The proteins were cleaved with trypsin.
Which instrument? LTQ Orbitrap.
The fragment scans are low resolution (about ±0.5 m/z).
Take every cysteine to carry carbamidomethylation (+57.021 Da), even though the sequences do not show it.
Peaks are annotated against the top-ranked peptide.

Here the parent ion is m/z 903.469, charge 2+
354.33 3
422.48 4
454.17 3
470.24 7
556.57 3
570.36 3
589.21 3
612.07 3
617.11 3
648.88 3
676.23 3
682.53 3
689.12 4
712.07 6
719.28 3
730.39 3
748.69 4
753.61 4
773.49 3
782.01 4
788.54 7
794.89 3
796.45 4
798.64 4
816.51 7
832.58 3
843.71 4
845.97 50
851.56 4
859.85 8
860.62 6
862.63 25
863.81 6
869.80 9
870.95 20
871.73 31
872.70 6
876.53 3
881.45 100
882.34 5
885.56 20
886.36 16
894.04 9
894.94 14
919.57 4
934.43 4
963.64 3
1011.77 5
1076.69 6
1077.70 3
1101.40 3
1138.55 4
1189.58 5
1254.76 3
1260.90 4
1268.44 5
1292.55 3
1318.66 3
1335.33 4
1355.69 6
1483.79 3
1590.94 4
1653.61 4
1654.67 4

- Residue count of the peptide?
  The peptide is 16 residues long.

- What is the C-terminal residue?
  Lysine, i.e. K.

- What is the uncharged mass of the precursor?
  Neutral mass = 2 × (m/z − 1.00728) = 1804.923 Da.

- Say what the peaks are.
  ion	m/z
b5-H2O	470.24
y5-H2O	570.36
a6	589.21
b7	730.39
y14^2	796.45
y7	816.51
y15^2	845.97
p-H2O^2	894.04
y8	963.64
y10	1189.58
y11	1318.66
b12	1355.69
b13	1483.79

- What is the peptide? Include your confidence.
  DVSSVELLM(ox)NNHQGIK(+6) [probable]

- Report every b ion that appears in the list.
  b7, b12 and b13.